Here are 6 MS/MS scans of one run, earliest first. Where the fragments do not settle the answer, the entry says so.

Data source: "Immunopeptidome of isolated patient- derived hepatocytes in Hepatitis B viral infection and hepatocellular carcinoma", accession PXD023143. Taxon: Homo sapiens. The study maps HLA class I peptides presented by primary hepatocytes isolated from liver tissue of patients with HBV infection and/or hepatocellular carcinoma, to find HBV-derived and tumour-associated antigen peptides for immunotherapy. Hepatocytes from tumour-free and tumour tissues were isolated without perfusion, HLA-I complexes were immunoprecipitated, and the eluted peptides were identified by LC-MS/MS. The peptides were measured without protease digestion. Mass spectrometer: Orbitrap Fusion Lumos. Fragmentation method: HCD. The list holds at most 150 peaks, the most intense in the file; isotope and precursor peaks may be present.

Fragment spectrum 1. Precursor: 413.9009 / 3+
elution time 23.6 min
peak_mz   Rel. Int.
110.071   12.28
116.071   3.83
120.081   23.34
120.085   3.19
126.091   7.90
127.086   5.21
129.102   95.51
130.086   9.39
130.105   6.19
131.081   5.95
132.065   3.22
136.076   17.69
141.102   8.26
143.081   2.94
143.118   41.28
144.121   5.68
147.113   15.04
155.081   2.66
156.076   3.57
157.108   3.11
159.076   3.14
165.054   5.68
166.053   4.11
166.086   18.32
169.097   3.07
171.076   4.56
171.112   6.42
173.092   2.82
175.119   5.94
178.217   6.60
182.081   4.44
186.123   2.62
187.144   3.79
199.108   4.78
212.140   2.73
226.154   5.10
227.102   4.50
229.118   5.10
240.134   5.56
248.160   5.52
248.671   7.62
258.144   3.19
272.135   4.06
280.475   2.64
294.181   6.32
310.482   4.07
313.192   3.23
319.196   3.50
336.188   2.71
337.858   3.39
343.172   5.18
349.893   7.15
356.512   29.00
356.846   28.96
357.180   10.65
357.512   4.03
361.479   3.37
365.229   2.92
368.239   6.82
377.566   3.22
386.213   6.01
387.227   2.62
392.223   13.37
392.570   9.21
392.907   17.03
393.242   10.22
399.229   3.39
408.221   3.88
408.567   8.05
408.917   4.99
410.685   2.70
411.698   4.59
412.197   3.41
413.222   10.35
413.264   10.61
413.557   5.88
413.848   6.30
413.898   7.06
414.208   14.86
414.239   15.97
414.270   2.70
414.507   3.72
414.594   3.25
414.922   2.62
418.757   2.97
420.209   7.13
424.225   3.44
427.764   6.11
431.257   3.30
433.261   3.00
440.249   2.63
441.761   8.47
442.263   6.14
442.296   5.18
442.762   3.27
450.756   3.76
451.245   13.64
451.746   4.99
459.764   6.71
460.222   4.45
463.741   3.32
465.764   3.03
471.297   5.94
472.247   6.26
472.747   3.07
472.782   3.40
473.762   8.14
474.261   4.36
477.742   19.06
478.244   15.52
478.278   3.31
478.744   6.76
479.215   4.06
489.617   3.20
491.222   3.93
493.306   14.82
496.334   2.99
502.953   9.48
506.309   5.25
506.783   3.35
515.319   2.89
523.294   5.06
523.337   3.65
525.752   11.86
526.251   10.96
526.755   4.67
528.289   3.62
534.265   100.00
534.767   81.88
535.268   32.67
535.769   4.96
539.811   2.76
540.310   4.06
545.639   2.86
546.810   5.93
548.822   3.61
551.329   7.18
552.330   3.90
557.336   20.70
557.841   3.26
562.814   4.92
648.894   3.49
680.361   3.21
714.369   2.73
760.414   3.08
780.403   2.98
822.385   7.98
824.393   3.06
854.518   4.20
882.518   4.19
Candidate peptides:
* RM[Oxidation]KKEASVKF, 85%
Precursor mass error: +0.3 ppm
Protein: Chromodomain-helicase-DNA-binding protein 4 (CHD4, Q14839)
Organism: Homo sapiens
Neutral mass: 1238.681 Da
Residues the ladder does not order: R1-K4, E5-A6
Marked peaks: 120.081 [F immonium], 166.086 [y1], 294.181 [y2], 336.188 [b5-H2O 2+], 368.239 [b3-CH4SO], 392.570 [parent-CH4SO 3+], 408.221 [parent-NH3 3+], 413.898 [parent 3+], 424.225 [b7 2+], 473.762 [b8 2+], 474.261 [b8 2+ isotope], 496.334 [b4-CH4SO], 680.361 [y6], 760.414 [b6], 882.518 [b8-CH4SO]

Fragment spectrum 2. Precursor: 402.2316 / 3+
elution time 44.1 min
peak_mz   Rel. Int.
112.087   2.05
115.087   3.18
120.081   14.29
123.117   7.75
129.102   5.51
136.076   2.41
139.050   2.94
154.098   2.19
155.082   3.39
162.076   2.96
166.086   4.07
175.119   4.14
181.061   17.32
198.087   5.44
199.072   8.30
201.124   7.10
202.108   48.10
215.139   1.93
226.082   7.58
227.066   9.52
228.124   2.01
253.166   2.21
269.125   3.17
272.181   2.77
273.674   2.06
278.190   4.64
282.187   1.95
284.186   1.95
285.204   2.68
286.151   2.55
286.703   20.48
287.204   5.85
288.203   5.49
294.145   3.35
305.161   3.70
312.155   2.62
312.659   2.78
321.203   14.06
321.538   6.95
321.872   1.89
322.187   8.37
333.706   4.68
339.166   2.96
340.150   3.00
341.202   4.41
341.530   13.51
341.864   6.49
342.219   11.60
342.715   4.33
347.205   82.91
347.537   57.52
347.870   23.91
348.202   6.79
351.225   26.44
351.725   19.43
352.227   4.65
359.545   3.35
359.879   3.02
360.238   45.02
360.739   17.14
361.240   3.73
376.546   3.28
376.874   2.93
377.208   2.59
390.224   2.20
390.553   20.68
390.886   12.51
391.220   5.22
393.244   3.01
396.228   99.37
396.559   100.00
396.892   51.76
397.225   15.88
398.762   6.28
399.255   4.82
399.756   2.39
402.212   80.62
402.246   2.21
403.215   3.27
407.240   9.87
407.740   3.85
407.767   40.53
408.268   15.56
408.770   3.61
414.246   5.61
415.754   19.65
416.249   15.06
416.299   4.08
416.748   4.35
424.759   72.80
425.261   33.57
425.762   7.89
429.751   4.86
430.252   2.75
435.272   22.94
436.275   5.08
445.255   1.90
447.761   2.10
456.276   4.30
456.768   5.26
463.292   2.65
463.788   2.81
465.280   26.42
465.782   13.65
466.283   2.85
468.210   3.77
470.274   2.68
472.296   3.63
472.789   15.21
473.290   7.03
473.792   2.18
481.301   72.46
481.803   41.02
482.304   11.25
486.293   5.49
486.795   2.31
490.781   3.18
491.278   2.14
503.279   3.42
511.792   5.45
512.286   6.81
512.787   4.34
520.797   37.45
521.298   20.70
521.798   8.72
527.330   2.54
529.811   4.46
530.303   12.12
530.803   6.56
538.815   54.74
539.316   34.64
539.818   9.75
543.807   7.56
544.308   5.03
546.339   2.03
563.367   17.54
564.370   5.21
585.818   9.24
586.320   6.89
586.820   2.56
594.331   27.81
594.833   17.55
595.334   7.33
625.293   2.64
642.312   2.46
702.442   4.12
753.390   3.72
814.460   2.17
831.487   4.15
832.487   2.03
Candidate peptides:
* QDLERKLRF, 99%
Precursor mass error: +0.5 ppm
Protein: Palladin (PALLD, Q8WX93)
Organism: Homo sapiens
Neutral mass: 1203.673 Da
Residues the ladder does not order: none
Marked peaks: 112.087 [R-NH3 immonium], 120.081 [F immonium], 166.086 [y1], 226.082 [b2-H2O], 227.066 [b2-NH3], 273.674 [y4-NH3 2+], 282.187 [y4 2+], 285.204 [int RK], 286.151 [int ER], 305.161 [y2-NH3], 312.659 [b5-H2O 2+], 321.203 [y7 3+], 321.538 [y7 3+ isotope], 321.872 [y7 3+ 2nd isotope], 322.187 [y2], 339.166 [b3-H2O], 340.150 [b3-NH3], 359.545 [y8 3+], 359.879 [y8 3+ isotope], 360.238 [y5 2+], 360.739 [y5 2+ isotope], 361.240 [y5 2+ 2nd isotope], 396.228 [parent-H2O 3+], 396.559 [parent-NH3 3+], 396.892 [parent-NH3 3+ isotope], 397.225 [parent-NH3 3+ 2nd isotope], 414.246 [int ERK], 415.754 [y6-H2O 2+], 416.249 [y6-NH3 2+], 416.748 [y6-NH3 2+ isotope], 424.759 [y6 2+], 425.261 [y6 2+ isotope], 425.762 [y6 2+ 2nd isotope], 435.272 [y3], 436.275 [y3 isotope], 468.210 [b4-H2O], 472.296 [y7-H2O 2+], 472.789 [y7-NH3 2+], 473.290 [y7-NH3 2+ isotope], 473.792 [y7-NH3 2+ 2nd isotope], 481.301 [y7 2+], 481.803 [y7 2+ isotope], 482.304 [y7 2+ 2nd isotope], 511.792 [b8-NH3 2+], 527.330 [int LERK], 529.811 [y8-H2O 2+], 530.303 [y8-NH3 2+], 530.803 [y8-NH3 2+ isotope], 538.815 [y8 2+], 539.316 [y8 2+ isotope], 539.818 [y8 2+ 2nd isotope], 546.339 [y4-NH3], 563.367 [y4], 564.370 [y4 isotope], 625.293 [b5-NH3], 702.442 [y5-NH3], 753.390 [b6-NH3], 831.487 [y6-NH3], 832.487 [y6-NH3 isotope]

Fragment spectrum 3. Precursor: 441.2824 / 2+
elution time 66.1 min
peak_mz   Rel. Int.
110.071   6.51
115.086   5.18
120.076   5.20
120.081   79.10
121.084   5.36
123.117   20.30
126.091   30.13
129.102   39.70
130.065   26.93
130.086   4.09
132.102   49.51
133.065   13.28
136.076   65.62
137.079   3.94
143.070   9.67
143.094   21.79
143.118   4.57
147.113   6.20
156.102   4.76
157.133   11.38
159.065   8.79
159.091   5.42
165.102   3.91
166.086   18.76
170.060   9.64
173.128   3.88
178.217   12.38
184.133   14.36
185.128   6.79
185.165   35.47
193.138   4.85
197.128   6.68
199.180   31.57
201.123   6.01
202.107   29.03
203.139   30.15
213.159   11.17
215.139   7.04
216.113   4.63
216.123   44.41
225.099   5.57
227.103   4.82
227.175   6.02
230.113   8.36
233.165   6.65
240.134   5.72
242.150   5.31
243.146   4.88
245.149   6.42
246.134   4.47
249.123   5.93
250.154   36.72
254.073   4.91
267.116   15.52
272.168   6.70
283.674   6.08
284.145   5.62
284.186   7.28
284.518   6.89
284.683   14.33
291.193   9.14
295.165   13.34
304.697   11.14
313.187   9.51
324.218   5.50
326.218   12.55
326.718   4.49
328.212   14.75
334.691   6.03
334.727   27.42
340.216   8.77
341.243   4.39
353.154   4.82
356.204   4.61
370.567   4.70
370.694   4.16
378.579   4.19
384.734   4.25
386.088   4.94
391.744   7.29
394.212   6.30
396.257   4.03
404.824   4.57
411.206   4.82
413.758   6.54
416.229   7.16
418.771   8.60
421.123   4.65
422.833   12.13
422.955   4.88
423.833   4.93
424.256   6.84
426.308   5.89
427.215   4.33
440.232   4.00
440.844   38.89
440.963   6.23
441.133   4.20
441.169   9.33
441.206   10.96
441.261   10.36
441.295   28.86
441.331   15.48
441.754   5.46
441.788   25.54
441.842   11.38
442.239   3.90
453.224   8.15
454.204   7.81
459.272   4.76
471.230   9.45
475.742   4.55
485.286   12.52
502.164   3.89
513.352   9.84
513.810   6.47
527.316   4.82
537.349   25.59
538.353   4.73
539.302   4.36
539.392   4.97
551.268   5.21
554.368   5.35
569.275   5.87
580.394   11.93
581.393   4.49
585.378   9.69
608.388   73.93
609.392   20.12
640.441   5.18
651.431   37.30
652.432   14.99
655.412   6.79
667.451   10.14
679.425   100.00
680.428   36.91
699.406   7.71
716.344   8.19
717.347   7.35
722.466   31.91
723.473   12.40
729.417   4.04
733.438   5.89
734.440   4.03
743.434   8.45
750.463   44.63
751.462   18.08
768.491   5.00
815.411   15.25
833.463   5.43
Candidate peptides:
* LVRAPAAAL, 70%
Neutral mass: 880.550 Da
Marked peaks: 132.102 [y1], 185.128 [y2-H2O], 185.165 [a2], 203.139 [y2], 213.159 [b2], 240.134 [int APA], 304.697 [b6 2+], 340.216 [b7 2+], 537.349 [b5], 538.353 [b5 isotope], 580.394 [a6], 581.393 [a6 isotope], 608.388 [b6], 609.392 [b6 isotope], 651.431 [a7], 652.432 [a7 isotope], 679.425 [b7], 680.428 [b7 isotope], 722.466 [a8], 723.473 [a8 isotope], 733.438 [b8-NH3], 734.440 [b8-NH3 isotope], 750.463 [b8], 751.462 [b8 isotope]

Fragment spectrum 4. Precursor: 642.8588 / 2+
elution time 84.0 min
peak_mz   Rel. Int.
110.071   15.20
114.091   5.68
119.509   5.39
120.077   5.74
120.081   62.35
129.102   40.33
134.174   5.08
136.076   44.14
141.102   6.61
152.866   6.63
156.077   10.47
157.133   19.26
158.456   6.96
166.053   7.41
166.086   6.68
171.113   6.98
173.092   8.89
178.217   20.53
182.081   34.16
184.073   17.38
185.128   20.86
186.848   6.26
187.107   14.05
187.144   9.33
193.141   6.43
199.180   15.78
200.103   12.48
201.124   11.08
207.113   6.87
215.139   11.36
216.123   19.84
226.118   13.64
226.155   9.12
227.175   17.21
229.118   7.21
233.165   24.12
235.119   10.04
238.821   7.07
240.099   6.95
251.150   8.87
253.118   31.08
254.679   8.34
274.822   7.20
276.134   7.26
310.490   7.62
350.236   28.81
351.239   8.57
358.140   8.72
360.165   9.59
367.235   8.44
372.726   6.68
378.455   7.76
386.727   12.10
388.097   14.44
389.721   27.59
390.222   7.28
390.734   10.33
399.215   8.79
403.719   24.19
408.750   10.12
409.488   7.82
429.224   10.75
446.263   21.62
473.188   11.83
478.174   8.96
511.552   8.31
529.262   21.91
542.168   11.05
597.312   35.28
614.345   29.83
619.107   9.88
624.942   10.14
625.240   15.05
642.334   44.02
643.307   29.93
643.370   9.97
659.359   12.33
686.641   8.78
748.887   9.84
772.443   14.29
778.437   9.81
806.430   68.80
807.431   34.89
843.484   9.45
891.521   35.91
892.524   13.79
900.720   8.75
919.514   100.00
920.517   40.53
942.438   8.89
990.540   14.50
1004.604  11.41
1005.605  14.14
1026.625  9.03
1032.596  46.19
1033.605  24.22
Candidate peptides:
* FQRNLFILAY, 95%
Precursor mass error: +0.3 ppm
Protein: Fatty acid CoA ligase Acsl3 (ACSL3, O95573)
Organism: Homo sapiens
Neutral mass: 1283.703 Da
Residues the ladder does not order: F1-Q2, R3-L5
Marked peaks: 120.081 [F immonium], 136.076 [Y immonium], 182.081 [y1], 253.118 [y2], 276.134 [b2], 403.719 [b6 2+], 659.359 [b5], 778.437 [a6], 806.430 [b6], 807.431 [b6 isotope], 891.521 [a7], 892.524 [a7 isotope], 919.514 [b7], 920.517 [b7 isotope], 1004.604 [a8], 1005.605 [a8 isotope], 1032.596 [b8], 1033.605 [b8 isotope]

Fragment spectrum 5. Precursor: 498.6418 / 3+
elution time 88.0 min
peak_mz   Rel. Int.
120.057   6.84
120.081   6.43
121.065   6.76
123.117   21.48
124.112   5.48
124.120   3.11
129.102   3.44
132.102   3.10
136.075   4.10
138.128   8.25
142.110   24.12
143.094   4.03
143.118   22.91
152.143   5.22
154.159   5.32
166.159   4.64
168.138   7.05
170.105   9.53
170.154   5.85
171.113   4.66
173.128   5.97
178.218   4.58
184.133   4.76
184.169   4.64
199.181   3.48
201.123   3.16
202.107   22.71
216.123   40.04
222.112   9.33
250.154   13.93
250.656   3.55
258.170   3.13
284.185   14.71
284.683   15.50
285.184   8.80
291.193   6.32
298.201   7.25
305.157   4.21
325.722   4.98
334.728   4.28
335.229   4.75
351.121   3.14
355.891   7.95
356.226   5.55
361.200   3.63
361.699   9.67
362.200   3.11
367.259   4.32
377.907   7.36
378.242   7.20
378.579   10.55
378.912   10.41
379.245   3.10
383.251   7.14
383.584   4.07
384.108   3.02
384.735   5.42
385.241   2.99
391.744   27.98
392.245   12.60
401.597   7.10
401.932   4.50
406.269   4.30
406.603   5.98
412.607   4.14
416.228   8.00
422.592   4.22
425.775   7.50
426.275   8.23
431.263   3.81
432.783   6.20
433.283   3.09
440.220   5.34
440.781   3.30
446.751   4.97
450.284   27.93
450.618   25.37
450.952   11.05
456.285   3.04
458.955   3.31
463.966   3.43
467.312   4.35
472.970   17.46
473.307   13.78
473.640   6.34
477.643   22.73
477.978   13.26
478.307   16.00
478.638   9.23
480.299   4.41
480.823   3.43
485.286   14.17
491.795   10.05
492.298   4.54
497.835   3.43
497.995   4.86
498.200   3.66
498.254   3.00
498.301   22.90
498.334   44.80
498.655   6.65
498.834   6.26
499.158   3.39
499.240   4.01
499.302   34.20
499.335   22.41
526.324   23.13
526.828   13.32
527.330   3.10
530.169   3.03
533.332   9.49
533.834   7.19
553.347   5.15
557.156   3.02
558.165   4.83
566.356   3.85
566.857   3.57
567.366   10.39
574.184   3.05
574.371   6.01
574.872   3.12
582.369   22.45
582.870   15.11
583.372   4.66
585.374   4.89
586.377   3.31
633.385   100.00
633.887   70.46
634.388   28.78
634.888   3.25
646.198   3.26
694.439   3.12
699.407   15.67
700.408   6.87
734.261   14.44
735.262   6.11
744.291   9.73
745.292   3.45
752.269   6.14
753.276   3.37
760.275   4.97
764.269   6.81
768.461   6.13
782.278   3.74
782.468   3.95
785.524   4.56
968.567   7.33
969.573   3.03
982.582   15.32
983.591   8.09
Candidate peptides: not identified
Neutral mass: 1492.904 Da

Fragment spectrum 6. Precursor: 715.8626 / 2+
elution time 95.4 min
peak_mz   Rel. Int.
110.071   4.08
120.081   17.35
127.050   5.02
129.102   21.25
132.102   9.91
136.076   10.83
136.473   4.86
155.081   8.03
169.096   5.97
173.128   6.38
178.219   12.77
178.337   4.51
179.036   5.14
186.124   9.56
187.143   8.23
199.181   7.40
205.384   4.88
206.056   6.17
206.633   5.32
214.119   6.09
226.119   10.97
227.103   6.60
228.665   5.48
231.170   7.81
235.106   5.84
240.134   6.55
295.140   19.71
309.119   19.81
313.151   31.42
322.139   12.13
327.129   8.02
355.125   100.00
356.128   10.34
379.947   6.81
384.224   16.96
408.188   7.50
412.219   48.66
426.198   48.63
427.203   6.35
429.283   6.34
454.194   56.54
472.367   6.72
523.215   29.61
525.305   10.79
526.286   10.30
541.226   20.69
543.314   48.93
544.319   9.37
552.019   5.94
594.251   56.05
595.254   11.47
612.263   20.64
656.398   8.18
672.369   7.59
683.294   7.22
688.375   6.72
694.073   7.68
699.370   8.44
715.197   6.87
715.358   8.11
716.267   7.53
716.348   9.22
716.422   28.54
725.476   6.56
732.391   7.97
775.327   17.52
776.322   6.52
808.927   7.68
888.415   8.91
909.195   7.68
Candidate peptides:
* [Gln->pyro-Glu]-QAGDVSAYIPTNVI, 99%
Precursor mass error: +1.2 ppm
Protein: ATP synthase F(1) complex subunit alpha, mitochondrial (ATP5F1A, P25705)
Organism: Homo sapiens
Neutral mass: 1429.711 Da
Residues the ladder does not order: Q1-D4, P10-N12
Marked peaks: 132.102 [y1], 136.076 [Y immonium], 155.081 [a2], 186.124 [int NV-CO], 214.119 [int NV], 231.170 [y2], 235.106 [int AY], 295.140 [int PTN-H2O], 313.151 [int PTN], 322.139 [int SAY], 327.129 [a4], 355.125 [b4], 356.128 [b4 isotope], 412.219 [int PTNV], 426.198 [a5], 427.203 [a5 isotope], 454.194 [b5], 523.215 [b6-H2O], 525.305 [y5-H2O], 526.286 [y5-NH3], 541.226 [b6], 543.314 [y5], 544.319 [y5 isotope], 594.251 [b7-H2O], 595.254 [b7-H2O isotope], 612.263 [b7], 656.398 [y6], 775.327 [b8], 888.415 [b9]